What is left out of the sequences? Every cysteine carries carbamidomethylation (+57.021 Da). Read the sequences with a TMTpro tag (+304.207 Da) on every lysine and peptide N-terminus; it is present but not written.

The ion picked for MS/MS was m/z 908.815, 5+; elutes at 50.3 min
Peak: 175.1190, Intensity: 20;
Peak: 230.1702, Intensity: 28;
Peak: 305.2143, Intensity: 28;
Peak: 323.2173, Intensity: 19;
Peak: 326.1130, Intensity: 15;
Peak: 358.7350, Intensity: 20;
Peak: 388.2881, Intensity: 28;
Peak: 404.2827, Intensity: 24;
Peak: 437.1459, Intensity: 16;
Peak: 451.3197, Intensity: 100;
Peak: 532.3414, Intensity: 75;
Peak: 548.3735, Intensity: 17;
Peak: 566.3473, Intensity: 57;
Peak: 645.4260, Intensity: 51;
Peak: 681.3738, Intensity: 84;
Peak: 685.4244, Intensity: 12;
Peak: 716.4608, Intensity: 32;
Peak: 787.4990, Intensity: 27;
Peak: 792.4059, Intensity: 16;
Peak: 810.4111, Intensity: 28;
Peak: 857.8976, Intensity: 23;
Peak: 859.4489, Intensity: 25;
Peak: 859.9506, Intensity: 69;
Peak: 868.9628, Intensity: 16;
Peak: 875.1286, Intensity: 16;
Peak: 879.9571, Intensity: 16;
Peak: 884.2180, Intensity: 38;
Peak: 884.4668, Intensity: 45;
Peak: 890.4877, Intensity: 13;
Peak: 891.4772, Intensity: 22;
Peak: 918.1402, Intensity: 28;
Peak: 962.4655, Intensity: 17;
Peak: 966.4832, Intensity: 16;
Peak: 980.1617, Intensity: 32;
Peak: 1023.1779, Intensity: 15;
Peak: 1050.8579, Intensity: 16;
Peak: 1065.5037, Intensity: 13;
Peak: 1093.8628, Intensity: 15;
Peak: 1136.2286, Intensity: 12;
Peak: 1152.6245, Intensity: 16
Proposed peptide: VQIAANEETQEREEQMKEGEET(+79.97)EGS(+79.97)EEDDK
Confidence: 0.80
Could also be: VQIAANEET(+79.97)QEREEQMKEGEETEGS(+79.97)EEDDK (confidence 0.15)
Same sequence; the site is what is uncertain.
Species: Homo sapiens
Ions assigned (top candidate):
Peak: 175.1190, Intensity: 20 "n/a";
Peak: 230.1702, Intensity: 28 "n/a";
Peak: 305.2143, Intensity: 28 "tag ion";
Peak: 323.2173, Intensity: 19 "n/a";
Peak: 326.1130, Intensity: 15 "n/a";
Peak: 358.7350, Intensity: 20 "n/a";
Peak: 388.2881, Intensity: 28 "n/a";
Peak: 404.2827, Intensity: 24 "b1";
Peak: 437.1459, Intensity: 16 "n/a";
Peak: 451.3197, Intensity: 100 "y1";
Peak: 532.3414, Intensity: 75 "b2";
Peak: 548.3735, Intensity: 17 "n/a";
Peak: 566.3473, Intensity: 57 "y2";
Peak: 645.4260, Intensity: 51 "b3";
Peak: 681.3738, Intensity: 84 "y3";
Peak: 685.4244, Intensity: 12 "n/a";
Peak: 716.4608, Intensity: 32 "b4";
Peak: 787.4990, Intensity: 27 "b5";
Peak: 792.4059, Intensity: 16 "y4-18";
Peak: 810.4111, Intensity: 28 "y4";
Peak: 857.8976, Intensity: 23 "n/a";
Peak: 859.4489, Intensity: 25 "n/a";
Peak: 859.9506, Intensity: 69 "n/a";
Peak: 868.9628, Intensity: 16 "n/a";
Peak: 875.1286, Intensity: 16 "b17^3";
Peak: 879.9571, Intensity: 16 "n/a";
Peak: 884.2180, Intensity: 38 "n/a";
Peak: 884.4668, Intensity: 45 "n/a";
Peak: 890.4877, Intensity: 13 "n/a";
Peak: 891.4772, Intensity: 22 "n/a";
Peak: 918.1402, Intensity: 28 "b18^3";
Peak: 962.4655, Intensity: 17 "n/a";
Peak: 966.4832, Intensity: 16 "b14^2";
Peak: 980.1617, Intensity: 32 "b20^3";
Peak: 1023.1779, Intensity: 15 "b21^3";
Peak: 1050.8579, Intensity: 16 "n/a";
Peak: 1065.5037, Intensity: 13 "y7-98";
Peak: 1093.8628, Intensity: 15 "n/a";
Peak: 1136.2286, Intensity: 12 "n/a";
Peak: 1152.6245, Intensity: 16 "n/a"

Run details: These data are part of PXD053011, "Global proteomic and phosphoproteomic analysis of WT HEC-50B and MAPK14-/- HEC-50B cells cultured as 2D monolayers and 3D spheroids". Source organism: Homo sapiens. Recorded for this sample: strain: HEC-50B; material: cells; time: 12 days culture; extract: phosphopeptides (Fe-NTA enrichment); mixed conditions: wild type and MAPK14 knockout, 2D monolayer and 3D spheroid; fraction: 4. Digested with trypsin. How were the spectra acquired? On Orbitrap Exploris 480, using HCD.